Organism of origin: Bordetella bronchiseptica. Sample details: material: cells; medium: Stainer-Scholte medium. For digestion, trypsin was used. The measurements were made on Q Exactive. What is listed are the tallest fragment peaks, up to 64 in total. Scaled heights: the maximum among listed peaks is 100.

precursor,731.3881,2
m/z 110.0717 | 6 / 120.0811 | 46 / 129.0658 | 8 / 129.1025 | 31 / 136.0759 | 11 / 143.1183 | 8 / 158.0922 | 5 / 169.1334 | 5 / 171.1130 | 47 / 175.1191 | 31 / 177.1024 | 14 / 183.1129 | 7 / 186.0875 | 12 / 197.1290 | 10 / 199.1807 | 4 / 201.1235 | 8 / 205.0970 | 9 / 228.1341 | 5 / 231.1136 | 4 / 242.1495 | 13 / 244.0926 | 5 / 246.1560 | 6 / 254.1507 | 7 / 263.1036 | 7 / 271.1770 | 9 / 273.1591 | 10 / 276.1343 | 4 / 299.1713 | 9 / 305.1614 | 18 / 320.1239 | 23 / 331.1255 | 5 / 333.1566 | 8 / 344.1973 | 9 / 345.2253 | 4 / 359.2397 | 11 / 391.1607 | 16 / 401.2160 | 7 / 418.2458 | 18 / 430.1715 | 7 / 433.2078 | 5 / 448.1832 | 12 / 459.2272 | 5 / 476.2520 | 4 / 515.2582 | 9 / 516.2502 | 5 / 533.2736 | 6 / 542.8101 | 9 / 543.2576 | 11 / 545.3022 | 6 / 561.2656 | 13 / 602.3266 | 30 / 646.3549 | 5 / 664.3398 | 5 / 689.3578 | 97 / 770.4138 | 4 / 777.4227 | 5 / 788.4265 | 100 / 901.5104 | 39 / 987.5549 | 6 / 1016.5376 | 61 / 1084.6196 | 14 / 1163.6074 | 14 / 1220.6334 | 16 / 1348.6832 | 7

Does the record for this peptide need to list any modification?
Nope.

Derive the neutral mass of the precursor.
The calculation (m/z − 1.00728) × 2 returns 1460.762 Da.

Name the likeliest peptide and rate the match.
LGAGFDIVSGGELAR - very strong

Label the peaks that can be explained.
120.0811 is imm. F | 129.0658 is GA internal | 143.1183 is a2 | 158.0922 is y1-NH3 | 171.1130 is b2 | 175.1191 is y1 | 177.1024 is GF-CO internal | 186.0875 is GAG internal | 205.0970 is GF internal | 242.1495 is b3 | 244.0926 is GGE internal | 246.1560 is y2 | 263.1036 is FD internal | 271.1770 is a4 | 276.1343 is AGF internal | 299.1713 is b4 | 320.1239 is GFD internal | 331.1255 is SGGE internal | 333.1566 is GAGF internal | 359.2397 is y3 | 391.1607 is AGFD internal | 433.2078 is GFDI internal | 533.2736 is a6 | 543.2576 is b6-H2O | 545.3022 is y5 | 561.2656 is b6 | 602.3266 is y6 | 689.3578 is y7 | 770.4138 is y8-H2O | 788.4265 is y8 | 901.5104 is y9 | 1016.5376 is y10 | 1163.6074 is y11 | 1220.6334 is y12 | 1348.6832 is y14

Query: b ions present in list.
b2, b3, b4 and b6.